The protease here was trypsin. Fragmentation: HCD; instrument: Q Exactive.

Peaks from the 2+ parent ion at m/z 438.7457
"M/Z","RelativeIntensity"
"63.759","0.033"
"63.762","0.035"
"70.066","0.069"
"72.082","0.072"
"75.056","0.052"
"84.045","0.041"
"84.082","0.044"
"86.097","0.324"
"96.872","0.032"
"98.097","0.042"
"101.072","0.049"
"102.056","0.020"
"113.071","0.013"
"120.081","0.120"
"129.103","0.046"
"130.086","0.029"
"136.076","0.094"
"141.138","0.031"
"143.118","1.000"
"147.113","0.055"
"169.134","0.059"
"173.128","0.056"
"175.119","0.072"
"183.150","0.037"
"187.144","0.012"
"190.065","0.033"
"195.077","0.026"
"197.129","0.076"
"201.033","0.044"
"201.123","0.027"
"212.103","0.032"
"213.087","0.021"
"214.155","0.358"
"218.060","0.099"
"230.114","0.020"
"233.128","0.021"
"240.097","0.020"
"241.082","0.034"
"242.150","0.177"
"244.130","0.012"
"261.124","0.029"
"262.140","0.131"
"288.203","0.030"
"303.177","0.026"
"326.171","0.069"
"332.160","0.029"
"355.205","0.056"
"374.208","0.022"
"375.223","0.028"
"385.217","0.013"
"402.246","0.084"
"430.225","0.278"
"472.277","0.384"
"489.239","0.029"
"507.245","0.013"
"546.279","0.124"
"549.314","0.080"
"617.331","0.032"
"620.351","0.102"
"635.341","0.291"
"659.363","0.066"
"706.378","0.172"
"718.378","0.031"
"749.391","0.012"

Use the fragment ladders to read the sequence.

For the precursor at m/z 438.7457 in charge state 2+, the neutral mass is 875.477 Da.

In the y series, reading runs from the C-terminus and begins at water plus a proton (19.018):
y1 147.113: +128.095 = K
y2 262.140: +115.027 = D
y3 375.223: +113.083 = L/I
y4 472.277: +97.054 = P
y5 635.341: +163.064 = Y
y6 706.378: +71.037 = A
Last y ion to MH+: 170.11 = L/I with the terminal +57.02

The match is the peptide [Carbamidomethyl]-LAYPIDK. Its calculated mass is 875.475 Da. Telling L from I takes more than these masses.

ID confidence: 0.85
Peak identities:
147.113,y1
262.140,y2
375.223,y3
472.277,y4
635.341,y5
706.378,y6
242.150,b2
129.103,y1-18
130.086,y1-17
244.130,y2-18
617.331,y5-18
143.118,a1
214.155,a2
233.128,int. YP-28
261.124,int. YP
326.171,int. PID
332.160,int. AYP
374.208,int. YPI
489.239,int. YPID
70.066,immonium P
84.082,immonium K-17
86.097,immonium L/I
136.076,immonium Y